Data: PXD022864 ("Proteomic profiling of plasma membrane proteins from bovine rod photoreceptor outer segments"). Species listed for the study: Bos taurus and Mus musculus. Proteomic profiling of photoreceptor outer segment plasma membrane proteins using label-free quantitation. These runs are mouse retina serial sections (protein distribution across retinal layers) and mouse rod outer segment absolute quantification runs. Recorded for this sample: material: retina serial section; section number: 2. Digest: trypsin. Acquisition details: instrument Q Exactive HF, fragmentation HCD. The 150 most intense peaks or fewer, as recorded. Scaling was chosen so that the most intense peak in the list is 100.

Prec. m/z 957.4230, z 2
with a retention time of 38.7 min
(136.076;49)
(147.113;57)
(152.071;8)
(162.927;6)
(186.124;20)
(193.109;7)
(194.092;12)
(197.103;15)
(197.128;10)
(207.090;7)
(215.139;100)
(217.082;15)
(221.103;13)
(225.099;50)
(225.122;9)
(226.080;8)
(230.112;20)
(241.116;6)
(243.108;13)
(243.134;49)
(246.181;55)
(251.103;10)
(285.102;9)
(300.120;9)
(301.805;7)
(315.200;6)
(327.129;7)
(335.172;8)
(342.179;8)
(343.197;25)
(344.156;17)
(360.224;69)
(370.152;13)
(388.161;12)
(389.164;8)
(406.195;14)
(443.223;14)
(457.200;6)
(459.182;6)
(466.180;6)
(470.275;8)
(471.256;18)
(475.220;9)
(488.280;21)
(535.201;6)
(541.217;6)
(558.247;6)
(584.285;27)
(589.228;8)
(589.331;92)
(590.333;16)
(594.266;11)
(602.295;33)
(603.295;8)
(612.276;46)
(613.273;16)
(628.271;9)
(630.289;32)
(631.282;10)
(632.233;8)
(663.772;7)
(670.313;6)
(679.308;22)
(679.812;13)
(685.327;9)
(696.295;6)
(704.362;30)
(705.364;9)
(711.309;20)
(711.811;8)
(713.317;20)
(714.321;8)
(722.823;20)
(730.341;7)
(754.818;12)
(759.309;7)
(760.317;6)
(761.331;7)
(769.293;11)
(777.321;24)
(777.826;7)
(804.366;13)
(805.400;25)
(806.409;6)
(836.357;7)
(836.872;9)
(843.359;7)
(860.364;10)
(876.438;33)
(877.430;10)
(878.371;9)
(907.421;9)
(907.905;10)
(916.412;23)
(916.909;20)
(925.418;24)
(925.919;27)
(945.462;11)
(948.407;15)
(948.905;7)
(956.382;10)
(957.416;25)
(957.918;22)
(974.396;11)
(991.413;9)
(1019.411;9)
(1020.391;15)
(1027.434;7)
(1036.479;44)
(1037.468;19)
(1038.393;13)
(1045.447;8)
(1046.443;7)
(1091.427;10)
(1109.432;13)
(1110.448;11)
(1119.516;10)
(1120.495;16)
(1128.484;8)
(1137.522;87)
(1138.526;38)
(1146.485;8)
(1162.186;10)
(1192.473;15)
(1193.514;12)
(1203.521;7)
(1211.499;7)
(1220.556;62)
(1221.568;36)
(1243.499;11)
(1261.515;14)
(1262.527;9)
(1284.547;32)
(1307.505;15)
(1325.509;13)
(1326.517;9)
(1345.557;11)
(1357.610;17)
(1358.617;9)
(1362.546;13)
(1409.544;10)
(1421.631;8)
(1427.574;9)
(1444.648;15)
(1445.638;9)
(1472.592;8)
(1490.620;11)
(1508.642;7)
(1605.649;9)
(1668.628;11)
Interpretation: EIYSHM[Oxidation]TC[Carbamidomethyl]ATDTQNVK
Reliability: 99%
Other candidates: none in contention
Modifications: oxidation on M6 and carbamidomethylation on C8; Monoisotopic mass: 1912.8295 Da; Precursor error: +1.0 ppm; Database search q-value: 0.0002; Measured neutral mass: 1912.831 Da
Assigned peaks:
Y immonium 136.076
y1 147.113
int(SH-CO) 197.103
a2 215.139
int(TD) 217.082
int(SH) 225.099
b2-H2O 225.122
int(TQ) 230.112
int(QN) 243.108
b2 243.134
y2 246.181
int(YS) 251.103
int(HM[Oxidation]) 285.102
int(QNV) 342.179
y3-NH3 343.197
int(TQN) 344.156
y3 360.224
int(YSH-H2O) 370.152
int(YSH) 388.161
int(ATDT) 389.164
b3 406.195
int(TQNV) 443.223
int(DTQN) 459.182
y4-H2O 470.275
y4-NH3 471.256
b4-H2O 475.220
y4 488.280
y5 589.331
y5 13C 590.333
a5 602.295
a5 13C 603.295
b5-H2O 612.276
b5 630.289
y12-CH4SO++ 679.308
y12-CH4SO++ 13C 679.812
y6 704.362
y6 13C 705.364
y12++ 711.309
y12++ 13C 711.811
y13-CH4SO++ 722.823
y13++ 754.818
b6-H2O 759.309
b6-H2O 13C 760.317
b13-NH3++ 769.293
b6 777.321
y7 805.400
y7 13C 806.409
y14++ 836.357
b7-H2O 860.364
y8 876.438
b7 878.371
prec-CH4SO++ 925.418
prec-CH4SO++ 13C 925.919
prec-H2O++ 948.407
prec-H2O++ 13C 948.905
prec++ 957.416
prec++ 13C 957.918
b8-CH4SO 974.396
b8-H2O 1020.391
y9 1036.479
b8 1038.393
b9-H2O 1091.427
b9 1109.432
y10-H2O 1119.516
y10-NH3 1120.495
y10 1137.522
y10 13C 1138.526
b10-CH4SO 1146.485
b10-H2O 1192.473
y11-CH4SO 1220.556
y11-CH4SO 13C 1221.568
b11-CH4SO 1261.515
b11-CH4SO 13C 1262.527
y11 1284.547
b11-H2O 1307.505
b11 1325.509
b11 13C 1326.517
y12-CH4SO 1357.610
y12-CH4SO 13C 1358.617
y12 1421.631
y13-CH4SO 1444.648
y13-H2O 1490.620
y13 1508.642